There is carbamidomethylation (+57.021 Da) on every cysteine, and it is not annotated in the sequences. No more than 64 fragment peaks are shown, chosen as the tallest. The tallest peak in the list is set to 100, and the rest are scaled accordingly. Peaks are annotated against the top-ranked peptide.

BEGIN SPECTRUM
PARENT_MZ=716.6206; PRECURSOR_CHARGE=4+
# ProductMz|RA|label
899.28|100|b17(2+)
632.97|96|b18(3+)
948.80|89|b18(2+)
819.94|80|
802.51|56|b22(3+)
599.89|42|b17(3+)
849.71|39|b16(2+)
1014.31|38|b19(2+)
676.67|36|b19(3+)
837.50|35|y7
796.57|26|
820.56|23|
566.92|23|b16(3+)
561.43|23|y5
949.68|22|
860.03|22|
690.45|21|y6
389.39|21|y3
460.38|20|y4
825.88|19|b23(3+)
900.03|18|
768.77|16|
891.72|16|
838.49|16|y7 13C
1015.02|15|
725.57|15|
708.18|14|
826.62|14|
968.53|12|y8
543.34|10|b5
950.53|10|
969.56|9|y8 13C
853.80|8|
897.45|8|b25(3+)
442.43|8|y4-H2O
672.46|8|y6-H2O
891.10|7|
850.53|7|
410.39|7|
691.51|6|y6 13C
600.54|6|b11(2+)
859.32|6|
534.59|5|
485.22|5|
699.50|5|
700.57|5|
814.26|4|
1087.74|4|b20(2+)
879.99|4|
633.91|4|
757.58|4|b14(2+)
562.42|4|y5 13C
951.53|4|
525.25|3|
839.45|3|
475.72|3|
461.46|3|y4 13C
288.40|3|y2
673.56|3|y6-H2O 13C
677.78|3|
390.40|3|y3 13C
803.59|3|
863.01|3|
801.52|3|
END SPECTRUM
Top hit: SRVEANADDQIAKDLAVVMFETATLR
How sure: 99%
Precursor mass error: -0.4 ppm | Explained intensity: 67% | Bond coverage: 13 of 25 | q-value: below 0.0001 | Precursor neutral mass: 2862.453 Da

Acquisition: organism=Magallana gigas. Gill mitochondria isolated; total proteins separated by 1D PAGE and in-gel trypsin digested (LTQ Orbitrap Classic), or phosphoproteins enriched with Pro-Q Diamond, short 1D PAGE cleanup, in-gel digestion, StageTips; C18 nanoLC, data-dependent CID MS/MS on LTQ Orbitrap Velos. Experimental condition: material: gill mitochondria; extract: phosphoprotein-enriched mitochondrial proteins. Protease used: trypsin. Low-resolution MS/MS; allow 0.5 m/z on fragment masses.